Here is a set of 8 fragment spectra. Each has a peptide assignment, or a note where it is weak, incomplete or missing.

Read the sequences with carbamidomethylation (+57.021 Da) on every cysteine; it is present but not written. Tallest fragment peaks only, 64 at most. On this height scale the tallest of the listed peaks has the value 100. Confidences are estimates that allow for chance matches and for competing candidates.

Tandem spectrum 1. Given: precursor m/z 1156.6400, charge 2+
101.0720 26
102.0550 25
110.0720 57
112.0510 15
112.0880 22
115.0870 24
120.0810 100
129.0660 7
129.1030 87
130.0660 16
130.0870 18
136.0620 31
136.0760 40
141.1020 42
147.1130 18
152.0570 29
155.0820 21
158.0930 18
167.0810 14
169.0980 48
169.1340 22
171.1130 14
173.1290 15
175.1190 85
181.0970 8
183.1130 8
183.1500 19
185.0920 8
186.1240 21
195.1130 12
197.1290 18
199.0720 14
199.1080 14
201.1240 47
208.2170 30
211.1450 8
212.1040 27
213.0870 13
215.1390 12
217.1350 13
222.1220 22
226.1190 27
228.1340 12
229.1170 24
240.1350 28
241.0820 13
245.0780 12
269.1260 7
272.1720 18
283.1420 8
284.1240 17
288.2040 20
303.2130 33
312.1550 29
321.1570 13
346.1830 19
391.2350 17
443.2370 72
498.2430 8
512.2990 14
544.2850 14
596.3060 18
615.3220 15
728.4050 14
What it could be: no peptide assigned
Neutral mass: 2311.265 Da

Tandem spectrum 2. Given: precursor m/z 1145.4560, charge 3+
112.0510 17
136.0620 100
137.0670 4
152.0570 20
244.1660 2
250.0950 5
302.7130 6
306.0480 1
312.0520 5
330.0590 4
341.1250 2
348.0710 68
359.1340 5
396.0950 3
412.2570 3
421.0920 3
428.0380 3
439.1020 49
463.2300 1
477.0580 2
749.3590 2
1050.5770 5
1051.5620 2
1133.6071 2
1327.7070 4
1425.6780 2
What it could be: no reliable match
Neutral mass: 3433.346 Da

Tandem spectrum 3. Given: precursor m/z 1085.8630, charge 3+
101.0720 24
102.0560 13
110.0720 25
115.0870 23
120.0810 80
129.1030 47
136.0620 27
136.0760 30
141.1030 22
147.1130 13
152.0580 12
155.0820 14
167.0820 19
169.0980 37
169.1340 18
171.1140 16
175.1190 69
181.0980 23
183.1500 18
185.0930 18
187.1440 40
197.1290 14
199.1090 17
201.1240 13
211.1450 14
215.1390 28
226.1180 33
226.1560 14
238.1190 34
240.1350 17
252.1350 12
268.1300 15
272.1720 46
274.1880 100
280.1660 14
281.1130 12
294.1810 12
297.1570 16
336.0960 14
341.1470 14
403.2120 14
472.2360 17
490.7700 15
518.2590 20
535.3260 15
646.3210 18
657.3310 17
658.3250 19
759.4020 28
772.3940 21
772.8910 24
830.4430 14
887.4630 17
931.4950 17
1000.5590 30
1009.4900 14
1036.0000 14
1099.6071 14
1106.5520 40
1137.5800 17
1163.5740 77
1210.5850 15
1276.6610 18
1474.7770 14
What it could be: no peptide assigned
Neutral mass: 3254.567 Da

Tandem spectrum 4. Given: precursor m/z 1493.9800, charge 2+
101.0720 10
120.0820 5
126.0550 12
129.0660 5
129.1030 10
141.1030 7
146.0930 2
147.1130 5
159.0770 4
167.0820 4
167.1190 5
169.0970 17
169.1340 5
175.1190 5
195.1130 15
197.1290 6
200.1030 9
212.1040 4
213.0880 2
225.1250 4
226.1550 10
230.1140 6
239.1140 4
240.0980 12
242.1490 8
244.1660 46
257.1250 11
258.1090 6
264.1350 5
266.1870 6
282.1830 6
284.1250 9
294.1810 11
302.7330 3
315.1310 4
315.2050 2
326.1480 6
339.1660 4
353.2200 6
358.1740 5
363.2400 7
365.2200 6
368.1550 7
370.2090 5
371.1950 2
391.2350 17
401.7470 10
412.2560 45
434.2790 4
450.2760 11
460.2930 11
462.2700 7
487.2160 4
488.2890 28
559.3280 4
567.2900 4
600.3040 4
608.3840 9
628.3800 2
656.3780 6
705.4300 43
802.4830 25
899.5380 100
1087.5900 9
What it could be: unknown
Neutral mass: 2985.945 Da

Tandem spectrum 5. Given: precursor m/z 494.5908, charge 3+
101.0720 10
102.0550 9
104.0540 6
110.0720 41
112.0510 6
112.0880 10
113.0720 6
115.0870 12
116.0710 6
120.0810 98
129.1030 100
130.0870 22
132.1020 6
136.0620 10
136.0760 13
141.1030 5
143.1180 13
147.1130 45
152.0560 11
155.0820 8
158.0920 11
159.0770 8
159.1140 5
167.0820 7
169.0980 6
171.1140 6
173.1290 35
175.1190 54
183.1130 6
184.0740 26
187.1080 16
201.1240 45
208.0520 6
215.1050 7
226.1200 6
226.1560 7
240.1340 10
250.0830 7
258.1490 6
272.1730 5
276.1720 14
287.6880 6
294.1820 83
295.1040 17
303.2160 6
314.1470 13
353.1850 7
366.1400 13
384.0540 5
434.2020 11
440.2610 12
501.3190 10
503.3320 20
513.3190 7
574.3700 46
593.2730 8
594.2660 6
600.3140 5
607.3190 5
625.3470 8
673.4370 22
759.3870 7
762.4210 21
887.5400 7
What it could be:
#1 QS(+79.97)NAIDVVASLKR selected as M+1 (tentative, 40%)
#2 KT(+79.97)PM(+15.99)GTPIGSRLK (speculative, 10%)
#3 KTPM(+15.99)GT(+79.97)PIGSRLK (speculative, 10%)
Neutral mass: 1480.751 Da (M+1 peak)
What each peak is, assuming the first: 175.1190 is y1, 574.3700 is y5, 673.4370 is y6, 503.3320 is y4, 158.0920 is y1-17, 112.0880 is imm. R-17, 101.0720 is a1, 887.5400 is y8, 303.2160 is y2, 287.6880 is y5^2

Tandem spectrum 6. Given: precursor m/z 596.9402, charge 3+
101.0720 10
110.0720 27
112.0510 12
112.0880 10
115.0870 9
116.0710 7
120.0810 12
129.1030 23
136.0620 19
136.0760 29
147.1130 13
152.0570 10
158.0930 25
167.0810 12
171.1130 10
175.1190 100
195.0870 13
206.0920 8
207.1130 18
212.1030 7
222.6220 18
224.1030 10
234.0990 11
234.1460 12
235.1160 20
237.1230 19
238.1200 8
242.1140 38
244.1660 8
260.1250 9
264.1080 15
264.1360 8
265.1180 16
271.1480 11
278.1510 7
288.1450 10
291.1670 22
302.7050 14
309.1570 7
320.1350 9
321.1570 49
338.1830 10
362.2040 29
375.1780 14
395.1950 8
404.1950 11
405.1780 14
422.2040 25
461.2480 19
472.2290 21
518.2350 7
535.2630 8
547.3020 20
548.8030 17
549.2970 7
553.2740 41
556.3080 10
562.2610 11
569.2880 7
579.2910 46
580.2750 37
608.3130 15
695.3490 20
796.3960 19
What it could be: no reliable match
Neutral mass: 1787.799 Da

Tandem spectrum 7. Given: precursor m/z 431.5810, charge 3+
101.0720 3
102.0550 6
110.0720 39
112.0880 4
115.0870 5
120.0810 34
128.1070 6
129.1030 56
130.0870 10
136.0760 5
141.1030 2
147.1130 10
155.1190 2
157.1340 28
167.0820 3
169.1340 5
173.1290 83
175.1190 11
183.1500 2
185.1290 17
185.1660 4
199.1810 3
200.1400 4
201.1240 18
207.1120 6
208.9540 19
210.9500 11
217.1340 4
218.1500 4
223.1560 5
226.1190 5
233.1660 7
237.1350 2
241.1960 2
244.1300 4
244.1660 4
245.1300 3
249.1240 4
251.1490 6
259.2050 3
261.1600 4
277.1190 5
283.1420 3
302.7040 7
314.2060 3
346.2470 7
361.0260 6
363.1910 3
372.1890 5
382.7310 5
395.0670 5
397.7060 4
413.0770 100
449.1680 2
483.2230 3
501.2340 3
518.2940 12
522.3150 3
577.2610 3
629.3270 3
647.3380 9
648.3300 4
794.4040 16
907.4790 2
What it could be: no confident match
Neutral mass: 1291.721 Da

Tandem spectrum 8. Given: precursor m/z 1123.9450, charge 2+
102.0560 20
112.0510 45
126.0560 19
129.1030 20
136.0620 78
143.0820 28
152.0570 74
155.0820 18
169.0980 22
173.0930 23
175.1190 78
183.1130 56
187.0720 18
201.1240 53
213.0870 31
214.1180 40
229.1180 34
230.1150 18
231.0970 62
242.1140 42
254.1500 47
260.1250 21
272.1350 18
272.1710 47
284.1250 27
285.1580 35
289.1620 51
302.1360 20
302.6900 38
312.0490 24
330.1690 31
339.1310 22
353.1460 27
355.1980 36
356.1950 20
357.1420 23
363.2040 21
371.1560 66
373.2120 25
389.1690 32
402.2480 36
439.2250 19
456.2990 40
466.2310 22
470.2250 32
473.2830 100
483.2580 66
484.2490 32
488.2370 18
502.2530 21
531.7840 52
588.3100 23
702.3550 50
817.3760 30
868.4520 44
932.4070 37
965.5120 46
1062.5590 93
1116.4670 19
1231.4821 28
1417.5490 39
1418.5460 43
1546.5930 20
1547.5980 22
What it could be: unidentified
Neutral mass: 2245.875 Da

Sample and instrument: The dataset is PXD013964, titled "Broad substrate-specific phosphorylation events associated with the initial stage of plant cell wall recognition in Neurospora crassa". Taxon: Neurospora crassa. Protease: trypsin. Instrument for these spectra: Q Exactive.